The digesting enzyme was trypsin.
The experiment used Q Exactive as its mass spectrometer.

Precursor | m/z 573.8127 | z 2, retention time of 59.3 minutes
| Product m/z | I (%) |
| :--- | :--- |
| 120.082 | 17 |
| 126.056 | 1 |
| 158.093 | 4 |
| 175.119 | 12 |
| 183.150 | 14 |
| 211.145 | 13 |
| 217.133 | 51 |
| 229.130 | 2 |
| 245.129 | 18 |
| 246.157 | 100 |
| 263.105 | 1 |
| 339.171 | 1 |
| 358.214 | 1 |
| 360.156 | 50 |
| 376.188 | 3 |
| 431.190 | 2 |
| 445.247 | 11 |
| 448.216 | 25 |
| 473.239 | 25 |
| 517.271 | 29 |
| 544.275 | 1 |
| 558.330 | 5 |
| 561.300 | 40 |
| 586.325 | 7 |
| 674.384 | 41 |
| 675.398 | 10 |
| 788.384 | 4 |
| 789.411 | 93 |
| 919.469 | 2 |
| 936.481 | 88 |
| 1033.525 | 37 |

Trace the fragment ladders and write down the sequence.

From precursor m/z 573.8127 and charge 2+, the neutral mass comes to 1145.611 Da.

Reading from the C-terminal end, the y series starts at water plus a proton (19.018):
y1 175.119: +156.101 = R
y2 246.157: +71.038 = A
y4 448.216: +202.059 = a gap that may be A + M, or D + S (this step gives no order)
y5 561.300: +113.084 = L/I
y6 674.384: +113.084 = L/I
y7 789.411: +115.027 = D
y8 936.481: +147.070 = F
y9 1033.525: +97.044 = P
MH+ - last y ion: 113.09 = L/I

Reading from the N-terminal end, the b series starts at a proton (1.007):
b2 211.145: +210.138 = a gap that may be L/I + P (this step gives no order)
b3 358.214: +147.069 = F
b4 473.239: +115.025 = D
b5 586.325: +113.086 = L/I

These singly charged ions give only part of the sequence: LPFDLL<202.059>AR. Mass does not tell L from I, so L stands for either.

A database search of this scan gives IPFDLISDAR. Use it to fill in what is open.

- SD: calculated 202.059, observed 202.059
Total: 1145.608 Da calculated, 1145.611 Da from the precursor.

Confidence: 99%
Ion assignments: y2 246.157, y7 789.411, y8 936.481, int. PF-CO 217.133, int. PFD 360.156, y6 674.384, y5 561.300, y9 1033.525, y9^2+ 517.271, b4 473.239, y4 448.216, int. PF 245.129, F immonium 120.082, a2 183.150, b2 211.145, y1 175.119, a4 445.247, b5 586.325, a5 558.330, y1-NH3 158.093, int. FDL 376.188, y2-NH3 229.130, y4-NH3 431.190, y5-NH3 544.275, b3 358.214, int. FD 263.105